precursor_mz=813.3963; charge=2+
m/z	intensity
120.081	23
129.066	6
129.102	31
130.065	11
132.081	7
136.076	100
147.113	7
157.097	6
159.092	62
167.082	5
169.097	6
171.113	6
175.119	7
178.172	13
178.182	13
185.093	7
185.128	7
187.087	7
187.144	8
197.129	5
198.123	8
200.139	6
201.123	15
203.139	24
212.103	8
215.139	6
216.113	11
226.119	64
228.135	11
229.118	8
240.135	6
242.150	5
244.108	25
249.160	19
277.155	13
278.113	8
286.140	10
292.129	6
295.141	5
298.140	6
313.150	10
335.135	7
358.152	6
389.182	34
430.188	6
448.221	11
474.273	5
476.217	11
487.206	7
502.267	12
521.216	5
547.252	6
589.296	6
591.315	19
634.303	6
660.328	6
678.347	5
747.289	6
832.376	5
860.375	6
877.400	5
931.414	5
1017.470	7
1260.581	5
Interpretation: GWWGYNLASPQYLA (confidence 0.99)
Modified residues: none
Molecular formula: C79H104N18O20
Error: +6.5 ppm
Precursor neutral mass: 1624.778 Da
Termini: one end was not made by the enzyme
Order not fixed by the main ion series: G1-W2, Y5-L7, P10-Q11, L13-A14
Marked peaks:
- 136.076: Imm-Y
- 159.092: Imm-W
- 185.128: y2-H2O
- 203.139: y2
- 216.113: a2
- 244.108: b2
- 295.141: internal SPQ-H2O
- 313.150: internal SPQ
- 335.135: internal GYN
- 389.182: internal PQY
- 430.188: b3
- 448.221: internal GYNL
- 476.217: internal SPQY
- 487.206: b4
- 502.267: internal PQYL
- 521.216: internal WGYN
- 591.315: y5
- 678.347: y6
- 747.289: b6-NH3
- 860.375: b7-NH3
- 877.400: b7
- 931.414: b8-NH3
- 1260.581: b11

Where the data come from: Proteolysis: trypsin. These are HCD spectra acquired on Orbitrap Fusion Lumos.